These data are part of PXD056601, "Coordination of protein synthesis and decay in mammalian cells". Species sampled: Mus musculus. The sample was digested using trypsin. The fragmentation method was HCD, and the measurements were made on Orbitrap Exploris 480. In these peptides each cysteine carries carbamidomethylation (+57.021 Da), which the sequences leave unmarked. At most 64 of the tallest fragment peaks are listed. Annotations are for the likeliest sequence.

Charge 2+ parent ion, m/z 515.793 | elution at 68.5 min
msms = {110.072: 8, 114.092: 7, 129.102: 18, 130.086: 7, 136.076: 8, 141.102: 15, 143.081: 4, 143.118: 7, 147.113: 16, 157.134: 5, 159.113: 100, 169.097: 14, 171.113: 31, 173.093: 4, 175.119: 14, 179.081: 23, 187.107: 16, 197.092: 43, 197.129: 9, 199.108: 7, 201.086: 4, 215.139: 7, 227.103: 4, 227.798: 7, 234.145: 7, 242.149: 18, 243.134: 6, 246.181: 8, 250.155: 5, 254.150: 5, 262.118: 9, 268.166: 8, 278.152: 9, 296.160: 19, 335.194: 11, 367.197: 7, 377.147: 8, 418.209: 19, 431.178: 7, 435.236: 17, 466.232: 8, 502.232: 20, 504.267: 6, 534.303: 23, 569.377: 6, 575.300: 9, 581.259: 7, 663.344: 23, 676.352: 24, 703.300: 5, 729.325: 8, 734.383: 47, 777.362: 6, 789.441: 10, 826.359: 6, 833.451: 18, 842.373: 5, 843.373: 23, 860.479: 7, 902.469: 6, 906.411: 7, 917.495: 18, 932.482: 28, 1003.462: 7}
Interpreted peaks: 129.102 (y1-H2O), 130.086 (y1-NH3), 143.118 (a2), 147.113 (y1), 171.113 (b2), 242.149 (b3), 246.181 (y2), 504.267 (y4), 575.300 (y5), 676.352 (y6), 789.441 (y7), 860.479 (y8), 917.495 (y9)
Potential peptides:
  LGALTAEEVK | 99%
Modifications: none
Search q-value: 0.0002
Neutral mass: 1029.571 Da
Further peaks fit a co-eluting peptide: SVNFDMTSK, charge 2, m/z 514.74; its peaks: 187.107 (b2), 234.145 (y2), 335.194 (y3), 466.232 (y4), 581.259 (y5), 842.373 (y7)